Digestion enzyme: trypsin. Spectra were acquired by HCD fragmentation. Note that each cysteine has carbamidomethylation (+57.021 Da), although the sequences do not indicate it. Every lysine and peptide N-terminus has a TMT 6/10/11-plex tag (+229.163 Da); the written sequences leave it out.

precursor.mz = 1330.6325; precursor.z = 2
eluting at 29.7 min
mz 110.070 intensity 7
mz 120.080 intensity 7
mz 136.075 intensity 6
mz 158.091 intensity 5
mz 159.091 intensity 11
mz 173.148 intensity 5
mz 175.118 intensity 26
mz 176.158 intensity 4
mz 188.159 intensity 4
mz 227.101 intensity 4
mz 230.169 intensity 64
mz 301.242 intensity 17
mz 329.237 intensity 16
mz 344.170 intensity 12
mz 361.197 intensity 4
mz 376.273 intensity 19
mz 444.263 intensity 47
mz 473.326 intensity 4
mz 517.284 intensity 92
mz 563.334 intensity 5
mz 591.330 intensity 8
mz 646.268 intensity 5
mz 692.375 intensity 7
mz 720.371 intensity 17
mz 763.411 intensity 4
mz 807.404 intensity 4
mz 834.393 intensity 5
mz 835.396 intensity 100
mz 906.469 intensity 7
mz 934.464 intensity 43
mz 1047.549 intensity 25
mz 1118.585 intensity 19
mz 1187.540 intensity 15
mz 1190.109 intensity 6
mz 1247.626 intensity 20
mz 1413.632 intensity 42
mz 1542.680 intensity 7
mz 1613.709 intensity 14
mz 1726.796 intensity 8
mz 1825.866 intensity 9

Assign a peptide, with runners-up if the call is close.
  VDFEDVIAEPEGTYSFDGVWR (99%)

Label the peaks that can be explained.
b(5)+: 835.396
y(4)+: 517.284
tag ion: 230.169
b(2)+: 444.263
b(6)+: 934.464
y(12)+: 1413.632
y(1)+: 175.118
b(7)+: 1047.549
b(9)+: 1247.626
b(8)+: 1118.585
b(4)+: 720.371
a(1)+: 301.242
b(1)+: 329.237
y(10)+: 1187.540
y(14)+: 1613.709
y(2)-NH3+: 344.170
immonium W: 159.091
y(16)+: 1825.866
y(15)+: 1726.796
b(3)+: 591.330
y(13)+: 1542.680
immonium F: 120.080
a(6)+: 906.469
a(4)+: 692.375
immonium Y: 136.075
a(3)+: 563.334
y(1)-NH3+: 158.091
y(2)+: 361.197
a(5)+: 807.404
int(EP): 227.101